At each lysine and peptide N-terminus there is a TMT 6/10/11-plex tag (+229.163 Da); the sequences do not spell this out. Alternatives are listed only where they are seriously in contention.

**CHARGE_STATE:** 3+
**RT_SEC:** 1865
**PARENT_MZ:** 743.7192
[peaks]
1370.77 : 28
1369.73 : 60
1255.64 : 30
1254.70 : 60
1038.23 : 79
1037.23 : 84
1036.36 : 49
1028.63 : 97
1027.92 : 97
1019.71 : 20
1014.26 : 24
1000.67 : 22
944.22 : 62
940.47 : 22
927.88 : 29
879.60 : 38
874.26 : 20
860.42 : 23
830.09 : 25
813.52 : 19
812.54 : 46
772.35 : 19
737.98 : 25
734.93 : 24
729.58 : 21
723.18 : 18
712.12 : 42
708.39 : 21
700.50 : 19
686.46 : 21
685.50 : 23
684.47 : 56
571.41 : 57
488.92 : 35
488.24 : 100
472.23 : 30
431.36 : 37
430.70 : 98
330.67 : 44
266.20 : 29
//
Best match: IQ(deam)VLQQQADDAEERAER - firm
Calculated mass: 2228.1236 Da
Intensity explained: 64%
Bond coverage: 12 of 16
Order taken from the database: Q7-D9, A11-E12, A15-E16
Identified fragments:
| m/z | ion |
|---|---|
| 266.20 | y4++ |
| 330.67 | y5++ |
| 860.42 | y7+ |
| 488.24 | y8++ |
| 830.09 | y14++ |
| 879.60 | y15++ |
| 944.22 | y16++ |
| 472.23 | b2+ |
| 571.41 | b3+ |
| 684.47 | b4+ |
| 812.54 | b5+ |
| 940.47 | b6+ |
| 1254.70 | b9+ |
| 1369.73 | b10+ |
| 927.88 | b14++ |
| 1027.92 | b16++ |
| 772.35 | y6-NH3+ |
| 700.50 | y12-H2O++ |
| 712.12 | b11-H2O++ |
| 430.70 | y11+++ or y7++ |
| 737.98 | prec-H2O+++ |
| 813.52 | b5+ iso1 |
| 1255.64 | b9+ iso1 |
| 1370.77 | b10+ iso1 |

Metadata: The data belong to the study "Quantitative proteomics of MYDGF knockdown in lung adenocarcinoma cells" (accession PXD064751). The specimen is from Homo sapiens. The proteins were cleaved with trypsin. Instrument: Orbitrap Fusion Lumos (fragmentation by CID). Fragment masses are of low resolution, good to about 0.5 m/z.